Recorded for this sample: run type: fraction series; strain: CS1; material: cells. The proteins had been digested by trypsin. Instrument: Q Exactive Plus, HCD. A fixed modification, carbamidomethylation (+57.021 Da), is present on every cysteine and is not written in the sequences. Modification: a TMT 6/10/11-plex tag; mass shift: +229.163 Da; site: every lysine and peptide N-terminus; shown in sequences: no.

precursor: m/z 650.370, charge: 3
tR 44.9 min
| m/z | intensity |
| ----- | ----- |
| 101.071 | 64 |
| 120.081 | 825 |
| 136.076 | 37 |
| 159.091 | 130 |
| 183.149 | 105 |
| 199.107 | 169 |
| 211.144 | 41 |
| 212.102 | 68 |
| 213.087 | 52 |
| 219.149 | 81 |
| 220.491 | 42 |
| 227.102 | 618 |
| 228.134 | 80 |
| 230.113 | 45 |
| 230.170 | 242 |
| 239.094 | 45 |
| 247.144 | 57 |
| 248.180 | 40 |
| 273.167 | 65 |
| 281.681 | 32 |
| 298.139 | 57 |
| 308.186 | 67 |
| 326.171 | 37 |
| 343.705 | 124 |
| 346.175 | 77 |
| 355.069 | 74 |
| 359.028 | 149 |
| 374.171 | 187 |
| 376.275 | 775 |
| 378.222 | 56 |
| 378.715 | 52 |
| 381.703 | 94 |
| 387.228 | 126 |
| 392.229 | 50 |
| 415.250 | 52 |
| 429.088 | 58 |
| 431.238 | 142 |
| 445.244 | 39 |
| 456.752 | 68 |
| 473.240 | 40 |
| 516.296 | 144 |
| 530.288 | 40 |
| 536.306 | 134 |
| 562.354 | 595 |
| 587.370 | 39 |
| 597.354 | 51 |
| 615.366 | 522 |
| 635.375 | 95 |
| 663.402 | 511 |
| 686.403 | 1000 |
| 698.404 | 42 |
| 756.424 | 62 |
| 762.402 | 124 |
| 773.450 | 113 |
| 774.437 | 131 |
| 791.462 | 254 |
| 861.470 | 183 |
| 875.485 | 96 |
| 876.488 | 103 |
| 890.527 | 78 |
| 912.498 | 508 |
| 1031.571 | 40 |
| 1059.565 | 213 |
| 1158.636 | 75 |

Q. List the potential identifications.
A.
- NATVAPEFVQTWK | 0.99

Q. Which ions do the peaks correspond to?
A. {"376.275": "y1", "562.354": "y2", "281.681": "y2++", "663.402": "y3", "791.462": "y4", "890.527": "y5", "415.250": "b2", "516.296": "b3", "615.366": "b4", "686.403": "b5", "912.498": "b7", "1059.565": "b8", "1158.636": "b9", "273.167": "y2-NH3++", "773.450": "y4-H2O", "774.437": "y4-NH3", "387.228": "y4-H2O++", "597.354": "b4-H2O", "587.370": "a4", "1031.571": "a8", "199.107": "int PE-CO", "212.102": "int QT-H2O", "219.149": "int FV-CO", "227.102": "int PE", "228.134": "int VQ", "230.113": "int QT", "247.144": "int FV", "298.139": "int APE", "374.171": "int PEF", "473.240": "int PEFV", "101.071": "imm. Q", "120.081": "imm. F", "159.091": "imm. W", "230.170": "whole tag"}
Likely interfering peptide: TVNAM(+15.99)LPLPEVCK, 3+, precursor 649.37. Ions: y2 536.306, y3 635.375, b5 762.402, y5 861.470, b6 875.485